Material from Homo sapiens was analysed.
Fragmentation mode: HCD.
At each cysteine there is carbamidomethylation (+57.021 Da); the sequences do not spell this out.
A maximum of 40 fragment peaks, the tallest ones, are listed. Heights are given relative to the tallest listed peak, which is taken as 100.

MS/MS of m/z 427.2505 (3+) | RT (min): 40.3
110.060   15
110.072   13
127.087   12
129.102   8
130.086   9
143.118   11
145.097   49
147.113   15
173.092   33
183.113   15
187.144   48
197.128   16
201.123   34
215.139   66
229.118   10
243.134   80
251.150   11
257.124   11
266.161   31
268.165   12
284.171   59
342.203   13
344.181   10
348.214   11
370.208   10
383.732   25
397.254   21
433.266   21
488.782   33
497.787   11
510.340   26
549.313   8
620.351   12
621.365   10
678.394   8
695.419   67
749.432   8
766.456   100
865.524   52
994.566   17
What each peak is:
- y1 +K, 147.113
- y2 +H, 284.171
- y3 +I, 397.254
- y4 +L, 510.340
- y6 +GQ, 695.419
- y6^2, 348.214
- y7 +A, 766.456
- y7^2, 383.732
- y8 +V, 865.524
- y8^2, 433.266
- y9 +E, 994.566
- y9^2, 497.787
- b2 +AT, 173.092
- y1-H2O, 129.102
- y1-NH3, 130.086
- y2-H2O, 266.161
- y5-NH3, 621.365
- y6-NH3, 678.394
- y7-NH3, 749.432
- y9-H2O^2, 488.782
- b3-H2O, 268.165
- a2, 145.097
- int(TL-CO), 187.144
- int(TL-H2O), 197.128
- int(EV-CO), 201.123
- int(TL), 215.139
- int(EV), 229.118
- int(LE), 243.134
- int(IH), 251.150
- int(AGQ), 257.124
- int(LEV), 342.203
- int(TLE), 344.181
- int(AGQL), 370.208
- imm. H, 110.072
Rank 1: ATLEVAGQLIHK
Probability correct: 99%
Modified residues: none
Error: +0.1 ppm
Explained intensity: 93%
Backbone bonds with an ion: 9 of 11
Source protein: Intercellular adhesion molecule 1 (ICAM1, P05362)
Position in protein: 373-384
Species: Homo sapiens
Precursor neutral mass: 1278.730 Da